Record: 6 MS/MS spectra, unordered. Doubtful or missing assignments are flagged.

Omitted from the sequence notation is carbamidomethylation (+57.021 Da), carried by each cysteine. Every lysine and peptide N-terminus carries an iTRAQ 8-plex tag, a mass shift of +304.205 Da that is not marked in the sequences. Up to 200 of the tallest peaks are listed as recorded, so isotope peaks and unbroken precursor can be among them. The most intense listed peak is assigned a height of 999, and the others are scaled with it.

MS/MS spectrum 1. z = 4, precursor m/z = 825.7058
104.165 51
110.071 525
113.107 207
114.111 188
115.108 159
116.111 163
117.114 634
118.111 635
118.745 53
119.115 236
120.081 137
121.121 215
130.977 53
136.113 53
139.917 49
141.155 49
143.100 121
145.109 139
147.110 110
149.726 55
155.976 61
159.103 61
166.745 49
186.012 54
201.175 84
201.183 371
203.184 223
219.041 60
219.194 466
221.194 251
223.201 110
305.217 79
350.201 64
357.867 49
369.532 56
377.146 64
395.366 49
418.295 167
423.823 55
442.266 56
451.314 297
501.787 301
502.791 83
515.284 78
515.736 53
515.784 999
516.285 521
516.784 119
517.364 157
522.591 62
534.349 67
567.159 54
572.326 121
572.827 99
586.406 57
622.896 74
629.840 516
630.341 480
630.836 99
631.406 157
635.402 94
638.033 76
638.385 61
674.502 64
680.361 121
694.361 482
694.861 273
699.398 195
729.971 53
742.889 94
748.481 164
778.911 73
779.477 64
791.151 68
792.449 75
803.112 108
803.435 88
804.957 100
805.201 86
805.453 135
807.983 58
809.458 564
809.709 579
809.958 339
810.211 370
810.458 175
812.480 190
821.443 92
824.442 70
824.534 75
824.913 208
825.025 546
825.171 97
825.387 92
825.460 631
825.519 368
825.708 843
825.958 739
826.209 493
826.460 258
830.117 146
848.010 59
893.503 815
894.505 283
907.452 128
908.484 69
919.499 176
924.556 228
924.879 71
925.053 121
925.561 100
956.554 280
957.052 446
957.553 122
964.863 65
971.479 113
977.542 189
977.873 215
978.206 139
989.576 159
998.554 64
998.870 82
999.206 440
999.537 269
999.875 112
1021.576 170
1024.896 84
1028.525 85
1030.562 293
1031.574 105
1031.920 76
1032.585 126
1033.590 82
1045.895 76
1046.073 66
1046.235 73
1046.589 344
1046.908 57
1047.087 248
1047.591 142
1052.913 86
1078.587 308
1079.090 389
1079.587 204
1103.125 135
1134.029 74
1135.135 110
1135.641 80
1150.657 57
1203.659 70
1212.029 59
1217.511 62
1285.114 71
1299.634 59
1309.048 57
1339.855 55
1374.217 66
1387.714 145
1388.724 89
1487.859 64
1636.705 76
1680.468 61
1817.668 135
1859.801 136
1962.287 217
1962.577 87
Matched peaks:
110.071,Imm-H
113.107,reporter
114.111,reporter
115.108,reporter
116.111,reporter
117.114,reporter
118.111,reporter
119.115,reporter
121.121,reporter
305.217,cleaved tag
350.201,y3²⁺
377.146,int. NFD
418.295,b1
451.314,y1
515.784,b6²⁺
516.285,b6²⁺ 13C
516.784,b6²⁺ 13C2
517.364,b2
534.349,y2-CH4SO
572.326,b7²⁺
572.827,b7²⁺ 13C
622.896,y5²⁺
629.840,b8²⁺
630.341,b8²⁺ 13C
630.836,b8²⁺ 13C2
631.406,b3
635.402,y3-CH4SO
638.033,y11³⁺
694.361,b9²⁺
694.861,b9²⁺ 13C
699.398,y3
742.889,b10²⁺
748.481,y4-CH4SO
807.983,y8²⁺
809.458,prec-CH4SO⁴⁺
809.709,prec-CH4SO⁴⁺ 13C
809.958,prec-CH4SO⁴⁺ 13C2
810.211,prec-CH4SO⁴⁺ 13C3
812.480,y4
825.460,prec⁴⁺
825.708,prec⁴⁺ 13C
825.958,prec⁴⁺ 13C2
826.209,prec⁴⁺ 13C3
893.503,b5
894.505,b5 13C
907.452,b13²⁺
924.556,y11-CH4SO²⁺
925.053,y11-CH4SO²⁺ 13C
925.561,y11-CH4SO²⁺ 13C2
956.554,y11²⁺
957.052,y11²⁺ 13C
957.553,y11²⁺ 13C2
971.479,b14²⁺
1030.562,b6
1031.574,b6 13C
1032.585,b6 13C2
1033.590,b6 13C3
1046.589,y13-CH4SO²⁺
1047.087,y13-CH4SO²⁺ 13C
1047.591,y13-CH4SO²⁺ 13C2
1078.587,y13²⁺
1079.090,y13²⁺ 13C
1079.587,y13²⁺ 13C2
1103.125,y14-CH4SO²⁺
1135.135,y14²⁺
1135.641,y14²⁺ 13C
1203.659,y15²⁺
1339.855,y6-H2O
1387.714,b9
1388.724,b9 13C
Best match: LVNFDHIDEPAEEQLKLTM[Oxidation]K selected as M+1, probability 0.99

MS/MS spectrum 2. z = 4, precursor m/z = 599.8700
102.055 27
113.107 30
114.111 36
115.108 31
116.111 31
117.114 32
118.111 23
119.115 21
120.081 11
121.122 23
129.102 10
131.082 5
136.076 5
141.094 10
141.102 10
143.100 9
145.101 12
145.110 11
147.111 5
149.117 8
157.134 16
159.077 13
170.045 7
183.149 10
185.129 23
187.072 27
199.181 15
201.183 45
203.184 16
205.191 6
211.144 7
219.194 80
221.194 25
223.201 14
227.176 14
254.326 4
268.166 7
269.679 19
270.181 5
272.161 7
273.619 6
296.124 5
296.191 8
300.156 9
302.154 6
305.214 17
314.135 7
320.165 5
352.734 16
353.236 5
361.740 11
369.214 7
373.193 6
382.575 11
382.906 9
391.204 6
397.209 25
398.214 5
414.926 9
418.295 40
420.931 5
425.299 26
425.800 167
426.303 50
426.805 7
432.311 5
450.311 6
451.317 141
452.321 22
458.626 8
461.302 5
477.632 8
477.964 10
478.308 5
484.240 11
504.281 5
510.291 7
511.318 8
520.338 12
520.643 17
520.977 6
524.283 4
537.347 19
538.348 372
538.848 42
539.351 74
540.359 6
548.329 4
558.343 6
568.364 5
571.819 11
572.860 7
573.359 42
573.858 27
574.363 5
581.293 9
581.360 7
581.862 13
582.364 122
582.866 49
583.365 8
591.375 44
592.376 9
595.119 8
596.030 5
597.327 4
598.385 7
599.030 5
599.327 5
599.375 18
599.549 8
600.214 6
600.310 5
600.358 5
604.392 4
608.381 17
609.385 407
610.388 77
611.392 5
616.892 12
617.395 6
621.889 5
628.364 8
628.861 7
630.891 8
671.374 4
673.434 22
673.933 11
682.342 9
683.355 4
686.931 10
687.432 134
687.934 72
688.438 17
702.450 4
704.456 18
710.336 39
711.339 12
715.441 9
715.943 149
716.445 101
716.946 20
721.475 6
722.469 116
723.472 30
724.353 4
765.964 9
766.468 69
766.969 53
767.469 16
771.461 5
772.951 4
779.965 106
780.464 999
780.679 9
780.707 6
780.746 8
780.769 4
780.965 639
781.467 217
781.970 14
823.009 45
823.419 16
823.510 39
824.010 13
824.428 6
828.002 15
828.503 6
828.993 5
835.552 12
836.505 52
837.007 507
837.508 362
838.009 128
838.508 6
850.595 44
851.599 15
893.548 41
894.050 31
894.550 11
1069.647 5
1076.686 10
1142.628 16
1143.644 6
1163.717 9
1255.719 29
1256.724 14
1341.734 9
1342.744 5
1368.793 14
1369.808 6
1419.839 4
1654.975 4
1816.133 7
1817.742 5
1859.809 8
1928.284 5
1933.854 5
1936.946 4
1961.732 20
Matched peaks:
113.107,reporter
114.111,reporter
115.108,reporter
116.111,reporter
117.114,reporter
118.111,reporter
119.115,reporter
121.122,reporter
131.082,int. TG-CO
159.077,int. TG
199.181,int. IL-CO
227.176,int. IL
268.166,int. VAP
305.214,cleaved tag
420.931,y8³⁺
451.317,y1
452.321,y1 13C
458.626,y9³⁺
477.632,y10³⁺
477.964,y10³⁺ 13C
511.318,y11³⁺
520.643,b9³⁺
520.977,b9³⁺ 13C
558.343,b10³⁺
572.860,y7-NH3²⁺
581.360,y7²⁺
596.030,b11³⁺
609.385,b6-H2O²⁺
630.891,y8²⁺
687.432,y9²⁺
687.934,y9²⁺ 13C
688.438,y9²⁺ 13C2
715.943,y10²⁺
716.445,y10²⁺ 13C
716.946,y10²⁺ 13C2
766.468,y11²⁺
766.969,y11²⁺ 13C
767.469,y11²⁺ 13C2
771.461,b9-H2O²⁺
780.464,b9²⁺
828.002,b10-H2O²⁺
828.503,b10-H2O²⁺ 13C
828.993,b10-H2O²⁺ 13C2
837.007,b10²⁺
837.508,b10²⁺ 13C
838.009,b10²⁺ 13C2
838.508,b10²⁺ 13C3
893.548,b11²⁺
894.050,b11²⁺ 13C
894.550,b11²⁺ 13C2
1654.975,b10-H2O
Best match: KQTGP[Oxidation]VAPRILCK, probability 0.50; else KQTGPVAP[Oxidation]RILCK, probability 0.50
These differ only in where the modification sits.

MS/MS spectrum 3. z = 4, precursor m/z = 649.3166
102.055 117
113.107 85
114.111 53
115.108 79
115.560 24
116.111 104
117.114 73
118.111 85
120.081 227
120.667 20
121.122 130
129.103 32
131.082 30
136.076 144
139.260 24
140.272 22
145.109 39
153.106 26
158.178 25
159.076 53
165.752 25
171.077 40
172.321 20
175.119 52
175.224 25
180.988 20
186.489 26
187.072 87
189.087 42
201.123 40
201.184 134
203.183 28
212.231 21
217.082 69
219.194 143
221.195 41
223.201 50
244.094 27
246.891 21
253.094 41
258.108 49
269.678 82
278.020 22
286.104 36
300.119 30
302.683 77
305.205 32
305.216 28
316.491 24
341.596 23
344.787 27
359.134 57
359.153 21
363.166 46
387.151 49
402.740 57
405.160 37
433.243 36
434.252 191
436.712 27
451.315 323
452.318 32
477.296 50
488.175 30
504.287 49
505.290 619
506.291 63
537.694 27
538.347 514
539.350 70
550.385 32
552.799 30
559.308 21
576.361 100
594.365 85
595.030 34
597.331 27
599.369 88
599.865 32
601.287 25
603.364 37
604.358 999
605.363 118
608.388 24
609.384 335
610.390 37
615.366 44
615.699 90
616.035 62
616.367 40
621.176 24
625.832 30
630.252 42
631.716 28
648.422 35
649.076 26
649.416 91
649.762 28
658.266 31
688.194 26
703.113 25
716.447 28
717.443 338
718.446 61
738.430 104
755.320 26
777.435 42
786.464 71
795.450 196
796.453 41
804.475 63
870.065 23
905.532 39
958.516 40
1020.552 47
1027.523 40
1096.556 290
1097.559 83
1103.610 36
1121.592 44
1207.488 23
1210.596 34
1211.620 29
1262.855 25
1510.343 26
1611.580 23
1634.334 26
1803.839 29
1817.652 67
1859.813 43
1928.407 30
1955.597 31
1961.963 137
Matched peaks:
102.055,Imm-E
113.107,reporter
114.111,reporter
115.108,reporter
116.111,reporter
117.114,reporter
118.111,reporter
121.122,reporter
131.082,int. AS-CO
136.076,Imm-Y
159.076,int. AS
171.077,int. ST-H2O
187.072,int. GE
189.087,int. ST
201.123,int. LS
217.082,int. TD
258.108,int. GEA
269.678,y2²⁺
305.216,cleaved tag
363.166,int. TFN
405.160,int. STDT
434.252,b1
451.315,y1
452.318,y1 13C
477.296,a2
505.290,b2
506.291,b2 13C
538.347,y2
539.350,y2 13C
576.361,a3
604.358,b3
605.363,b3 13C
609.384,y3
610.390,y3 13C
717.443,b4
718.446,b4 13C
738.430,y4
777.435,y5-H2O
786.464,b5-H2O
795.450,y5
796.453,y5 13C
804.475,b5
905.532,b6
958.516,y6
1020.552,b7
1027.523,y7-H3PO4
1121.592,b8
1859.813,y14-H2O
Best match: EAVLSTDTFNSS[Phospho]YGEASK, probability 0.60; else EAVLSTDTFNS[Phospho]SYGEASK, probability 0.25; else EAVLSTDT[Phospho]FNSSYGEASK, probability 0.15
These differ only in where the modification sits.

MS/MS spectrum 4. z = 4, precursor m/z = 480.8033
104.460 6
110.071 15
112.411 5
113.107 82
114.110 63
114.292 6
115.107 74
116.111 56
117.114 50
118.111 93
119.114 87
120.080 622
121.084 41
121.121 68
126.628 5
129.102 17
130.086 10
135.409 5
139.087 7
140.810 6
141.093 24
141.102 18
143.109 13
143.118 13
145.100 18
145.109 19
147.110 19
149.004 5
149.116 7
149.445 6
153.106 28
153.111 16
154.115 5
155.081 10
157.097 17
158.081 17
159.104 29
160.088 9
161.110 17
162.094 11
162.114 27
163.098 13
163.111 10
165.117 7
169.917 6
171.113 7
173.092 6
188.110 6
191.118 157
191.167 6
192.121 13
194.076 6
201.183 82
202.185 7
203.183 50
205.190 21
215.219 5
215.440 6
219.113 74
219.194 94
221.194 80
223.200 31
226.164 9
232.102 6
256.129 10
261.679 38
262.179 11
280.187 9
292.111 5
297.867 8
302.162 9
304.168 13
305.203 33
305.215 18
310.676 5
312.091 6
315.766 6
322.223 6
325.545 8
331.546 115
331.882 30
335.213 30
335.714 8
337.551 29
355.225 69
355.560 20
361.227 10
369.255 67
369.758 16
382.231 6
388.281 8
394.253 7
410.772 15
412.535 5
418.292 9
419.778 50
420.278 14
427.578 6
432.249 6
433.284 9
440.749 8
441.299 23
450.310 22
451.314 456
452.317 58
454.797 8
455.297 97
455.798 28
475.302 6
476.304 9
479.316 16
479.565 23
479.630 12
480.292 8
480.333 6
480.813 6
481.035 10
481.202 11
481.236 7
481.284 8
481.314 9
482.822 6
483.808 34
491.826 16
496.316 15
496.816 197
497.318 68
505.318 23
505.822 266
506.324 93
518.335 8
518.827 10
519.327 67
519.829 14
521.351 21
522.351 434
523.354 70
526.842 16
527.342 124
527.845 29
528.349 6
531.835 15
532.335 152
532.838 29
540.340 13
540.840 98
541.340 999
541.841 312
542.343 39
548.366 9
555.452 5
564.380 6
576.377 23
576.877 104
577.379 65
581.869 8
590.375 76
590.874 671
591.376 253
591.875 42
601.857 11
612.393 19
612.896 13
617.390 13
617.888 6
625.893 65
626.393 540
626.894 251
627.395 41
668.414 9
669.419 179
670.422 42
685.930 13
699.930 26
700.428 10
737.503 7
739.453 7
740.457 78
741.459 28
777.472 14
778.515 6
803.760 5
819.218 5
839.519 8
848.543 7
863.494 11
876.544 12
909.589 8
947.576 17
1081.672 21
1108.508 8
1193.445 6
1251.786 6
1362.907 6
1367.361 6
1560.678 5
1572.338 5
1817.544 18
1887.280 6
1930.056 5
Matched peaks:
113.107,reporter
114.110,reporter
115.107,reporter
116.111,reporter
117.114,reporter
118.111,reporter
119.114,reporter
121.121,reporter
143.118,int. AV-CO
155.081,int. TA-H2O
171.113,int. AV
173.092,int. TA
191.118,int. AF-CO
192.121,int. AF-CO 13C
219.113,int. AF
226.164,y1²⁺
261.679,y2²⁺
262.179,y2²⁺ 13C
305.215,cleaved tag
335.213,y3²⁺
335.714,y3²⁺ 13C
369.255,b1²⁺
369.758,b1²⁺ 13C
410.772,b2-H2O²⁺
419.778,b2²⁺
420.278,b2²⁺ 13C
451.314,y1
452.317,y1 13C
455.297,b3²⁺
455.798,b3²⁺ 13C
476.304,prec-H2O⁴⁺
496.816,b4-H2O²⁺
497.318,b4-H2O²⁺ 13C
505.822,b4²⁺
506.324,b4²⁺ 13C
522.351,y2
523.354,y2 13C
532.335,b5-H2O²⁺
532.838,b5-H2O²⁺ 13C
541.340,b5²⁺
541.841,b5²⁺ 13C
542.343,b5²⁺ 13C2
581.869,b6-H2O²⁺
590.874,b6²⁺
591.376,b6²⁺ 13C
591.875,b6²⁺ 13C2
617.390,b7-H2O²⁺
617.888,b7-H2O²⁺ 13C
626.393,b7²⁺
626.894,b7²⁺ 13C
627.395,b7²⁺ 13C2
669.419,y3
670.422,y3 13C
699.930,b8²⁺
700.428,b8²⁺ 13C
737.503,b1
740.457,y4
741.459,y4 13C
839.519,y5
909.589,b3
1081.672,b5
1251.786,b7
Best match: KTATAVAFAK, probability 0.99

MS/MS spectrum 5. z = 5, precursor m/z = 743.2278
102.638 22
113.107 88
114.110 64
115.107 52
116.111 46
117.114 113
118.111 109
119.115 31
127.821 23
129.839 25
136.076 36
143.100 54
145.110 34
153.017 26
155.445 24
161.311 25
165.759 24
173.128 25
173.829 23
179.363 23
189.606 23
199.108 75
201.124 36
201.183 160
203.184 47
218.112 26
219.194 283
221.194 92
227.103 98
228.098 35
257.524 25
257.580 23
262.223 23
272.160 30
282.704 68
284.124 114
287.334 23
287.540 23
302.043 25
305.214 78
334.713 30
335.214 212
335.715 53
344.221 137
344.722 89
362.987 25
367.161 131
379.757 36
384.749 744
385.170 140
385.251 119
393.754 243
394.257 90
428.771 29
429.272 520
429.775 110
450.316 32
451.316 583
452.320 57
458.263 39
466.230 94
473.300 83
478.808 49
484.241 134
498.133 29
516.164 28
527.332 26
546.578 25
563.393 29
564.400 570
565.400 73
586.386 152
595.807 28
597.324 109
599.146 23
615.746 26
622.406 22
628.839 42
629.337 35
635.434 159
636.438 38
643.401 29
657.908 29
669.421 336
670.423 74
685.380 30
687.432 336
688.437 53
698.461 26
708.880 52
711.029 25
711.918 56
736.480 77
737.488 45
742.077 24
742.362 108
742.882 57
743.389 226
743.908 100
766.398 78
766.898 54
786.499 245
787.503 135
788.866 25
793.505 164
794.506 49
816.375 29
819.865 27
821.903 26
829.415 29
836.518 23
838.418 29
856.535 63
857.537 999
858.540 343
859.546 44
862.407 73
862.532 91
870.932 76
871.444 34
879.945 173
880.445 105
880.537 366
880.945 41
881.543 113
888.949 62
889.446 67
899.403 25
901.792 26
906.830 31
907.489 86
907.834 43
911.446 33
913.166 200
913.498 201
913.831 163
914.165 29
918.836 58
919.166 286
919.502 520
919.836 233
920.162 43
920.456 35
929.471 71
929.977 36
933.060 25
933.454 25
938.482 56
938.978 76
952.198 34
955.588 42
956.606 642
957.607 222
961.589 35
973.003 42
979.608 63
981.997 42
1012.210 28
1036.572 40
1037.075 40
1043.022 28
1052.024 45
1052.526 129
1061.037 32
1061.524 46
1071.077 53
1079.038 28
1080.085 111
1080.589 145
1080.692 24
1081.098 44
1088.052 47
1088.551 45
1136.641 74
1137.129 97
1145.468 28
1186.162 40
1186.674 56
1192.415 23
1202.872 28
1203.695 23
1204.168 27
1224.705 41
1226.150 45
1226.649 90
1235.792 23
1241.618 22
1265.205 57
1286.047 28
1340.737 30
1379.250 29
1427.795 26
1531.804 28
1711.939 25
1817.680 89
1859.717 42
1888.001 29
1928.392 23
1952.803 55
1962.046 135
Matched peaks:
113.107,reporter
114.110,reporter
115.107,reporter
116.111,reporter
117.114,reporter
118.111,reporter
119.115,reporter
173.128,int. TV-CO
199.108,int. PE-CO
201.124,int. TV
227.103,int. PE
272.160,int. TVA
282.704,y2²⁺
284.124,int. PEG
305.214,cleaved tag
385.170,int. PEGT
451.316,y1
452.320,y1 13C
473.300,b2
484.241,int. PEGTV
564.400,y2
565.400,y2 13C
586.386,b3
597.324,int. PEGTVI
635.434,y3
636.438,y3 13C
669.421,b4-H2O
670.423,b4-H2O 13C
687.432,b4
688.437,b4 13C
736.480,y4
737.488,y4 13C
786.499,b5
787.503,b5 13C
793.505,y5
794.506,y5 13C
857.537,b6
858.540,b6 13C
859.546,b6 13C2
862.532,y6-H2O
880.537,y6
881.543,y6 13C
919.166,y22³⁺
919.502,y22³⁺ 13C
919.836,y22³⁺ 13C2
920.162,y22³⁺ 13C3
956.606,b7
957.607,b7 13C
961.589,y7-H2O
979.608,y7
1036.572,y15²⁺
1037.075,y15²⁺ 13C
1071.077,y16-H2O²⁺
1080.085,y16²⁺
1080.589,y16²⁺ 13C
1081.098,y16²⁺ 13C2
1186.162,y18²⁺
1186.674,y18²⁺ 13C
1224.705,y10
1265.205,y20²⁺
Best match: PALTVAVPEGTVISGKNEDGSTVSGTALK selected as M+1, probability 0.99

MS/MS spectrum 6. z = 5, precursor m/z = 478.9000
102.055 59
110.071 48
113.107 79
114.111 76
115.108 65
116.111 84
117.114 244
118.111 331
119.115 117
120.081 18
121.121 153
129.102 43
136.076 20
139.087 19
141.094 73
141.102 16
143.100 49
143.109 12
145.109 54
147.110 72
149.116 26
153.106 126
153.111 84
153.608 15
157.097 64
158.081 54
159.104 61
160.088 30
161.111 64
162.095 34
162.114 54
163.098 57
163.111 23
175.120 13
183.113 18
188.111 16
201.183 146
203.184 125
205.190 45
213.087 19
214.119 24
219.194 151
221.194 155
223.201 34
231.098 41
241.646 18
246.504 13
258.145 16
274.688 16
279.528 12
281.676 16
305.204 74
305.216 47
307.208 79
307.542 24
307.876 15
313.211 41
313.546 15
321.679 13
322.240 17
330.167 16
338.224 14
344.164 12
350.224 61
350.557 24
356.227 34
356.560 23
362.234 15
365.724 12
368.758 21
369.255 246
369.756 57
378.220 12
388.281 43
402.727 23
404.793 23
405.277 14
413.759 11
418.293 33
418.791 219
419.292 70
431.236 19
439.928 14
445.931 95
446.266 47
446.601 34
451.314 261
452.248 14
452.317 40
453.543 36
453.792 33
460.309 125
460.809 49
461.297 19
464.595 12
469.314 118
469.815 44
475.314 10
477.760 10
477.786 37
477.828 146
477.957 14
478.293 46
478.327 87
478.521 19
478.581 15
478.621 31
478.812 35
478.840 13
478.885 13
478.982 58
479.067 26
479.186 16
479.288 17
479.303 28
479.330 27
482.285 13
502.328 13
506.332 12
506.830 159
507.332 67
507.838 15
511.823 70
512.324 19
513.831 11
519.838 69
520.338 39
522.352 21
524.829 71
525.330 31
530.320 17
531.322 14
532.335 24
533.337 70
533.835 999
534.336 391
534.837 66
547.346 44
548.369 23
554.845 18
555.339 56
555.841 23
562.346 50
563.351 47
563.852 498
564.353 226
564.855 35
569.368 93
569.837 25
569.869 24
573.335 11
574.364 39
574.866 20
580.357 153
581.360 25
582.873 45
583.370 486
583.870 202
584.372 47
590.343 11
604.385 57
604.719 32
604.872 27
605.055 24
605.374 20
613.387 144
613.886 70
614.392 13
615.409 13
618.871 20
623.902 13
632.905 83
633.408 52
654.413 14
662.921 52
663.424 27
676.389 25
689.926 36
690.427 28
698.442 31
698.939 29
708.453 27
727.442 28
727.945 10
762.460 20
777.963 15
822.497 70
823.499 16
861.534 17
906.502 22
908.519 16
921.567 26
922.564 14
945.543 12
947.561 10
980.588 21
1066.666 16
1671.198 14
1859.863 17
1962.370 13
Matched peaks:
102.055,Imm-E
113.107,reporter
114.111,reporter
115.108,reporter
116.111,reporter
117.114,reporter
118.111,reporter
119.115,reporter
121.121,reporter
213.087,int. TE-H2O
214.119,int. VN
231.098,int. TE
281.676,y2-H2O²⁺
305.216,cleaved tag
330.167,int. VTE
338.224,y3³⁺
369.255,b1²⁺
369.756,b1²⁺ 13C
418.791,b2²⁺
419.292,b2²⁺ 13C
451.314,y1
452.317,y1 13C
460.309,b3-H2O²⁺
460.809,b3-H2O²⁺ 13C
469.314,b3²⁺
469.815,b3²⁺ 13C
506.830,y3²⁺
507.332,y3²⁺ 13C
507.838,y3²⁺ 13C2
524.829,b4-H2O²⁺
525.330,b4-H2O²⁺ 13C
533.835,b4²⁺
534.336,b4²⁺ 13C
534.837,b4²⁺ 13C2
547.346,int. NK
554.845,y4-H2O²⁺
555.339,y4-NH3²⁺
555.841,y4-NH3²⁺ 13C
562.346,y2-H2O
563.852,y4²⁺
564.353,y4²⁺ 13C
564.855,y4²⁺ 13C2
574.364,b5-H2O²⁺
574.866,b5-H2O²⁺ 13C
580.357,y2
581.360,y2 13C
583.370,b5²⁺
583.870,b5²⁺ 13C
584.372,b5²⁺ 13C2
604.385,b8³⁺
604.719,b8³⁺ 13C
604.872,y5-NH3²⁺
605.055,b8³⁺ 13C2
605.374,y5-NH3²⁺ 13C
613.387,y5²⁺
613.886,y5²⁺ 13C
614.392,y5²⁺ 13C2
623.902,b6-H2O²⁺
632.905,b6²⁺
633.408,b6²⁺ 13C
662.921,y6²⁺
663.424,y6²⁺ 13C
676.389,int. NKE
689.926,b7²⁺
690.427,b7²⁺ 13C
727.442,y7²⁺
727.945,y7²⁺ 13C
777.963,y8²⁺
1066.666,b4
Best match: KVTEVVNKEK, probability 0.90

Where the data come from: Taxon: Phaeodactylum tricornutum. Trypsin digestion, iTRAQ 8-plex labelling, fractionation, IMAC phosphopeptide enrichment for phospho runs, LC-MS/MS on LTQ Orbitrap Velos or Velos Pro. Instrument = LTQ Orbitrap Velos.